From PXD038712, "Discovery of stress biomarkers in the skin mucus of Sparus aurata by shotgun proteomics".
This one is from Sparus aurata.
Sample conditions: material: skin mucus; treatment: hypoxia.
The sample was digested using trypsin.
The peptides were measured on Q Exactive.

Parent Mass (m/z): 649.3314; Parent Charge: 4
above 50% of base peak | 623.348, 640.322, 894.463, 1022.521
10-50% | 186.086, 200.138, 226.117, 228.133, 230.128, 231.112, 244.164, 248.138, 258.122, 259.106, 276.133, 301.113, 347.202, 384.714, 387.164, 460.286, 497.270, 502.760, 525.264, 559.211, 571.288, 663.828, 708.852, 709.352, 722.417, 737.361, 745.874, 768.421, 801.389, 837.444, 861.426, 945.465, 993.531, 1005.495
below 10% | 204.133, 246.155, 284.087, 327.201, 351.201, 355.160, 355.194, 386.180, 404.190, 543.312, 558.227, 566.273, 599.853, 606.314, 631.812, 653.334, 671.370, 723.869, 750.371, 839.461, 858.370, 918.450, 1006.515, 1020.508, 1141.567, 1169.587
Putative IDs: {"GQPTRPSHGPPVDFQPGAPQGIEPK": "99%"}
Formula: C115H176N34O35
Theoretical neutral mass: 2593.3037 Da
Error: -2.8 ppm
Share of listed intensity explained: 26%
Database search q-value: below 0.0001
Source protein: Synaptojanin-1 (SYNJ1, A0A671WJ32)
Neutral mass: 2593.296 Da
Explained peaks: 186.086 = b2, 226.117 = int(PGA), 244.164 = y2, 351.201 = int(GPPV), 355.194 = y3-H2O, 384.714 = y7++, 497.270 = y10++, 525.264 = int(PQGIE), 543.312 = y5, 606.314 = b12++, 653.334 = y19+++, 663.828 = b13++, 671.370 = y6, 737.361 = b14++, 768.421 = y7, 801.389 = b15++, 839.461 = y8, 861.426 = b8, 918.450 = b9, 993.531 = y10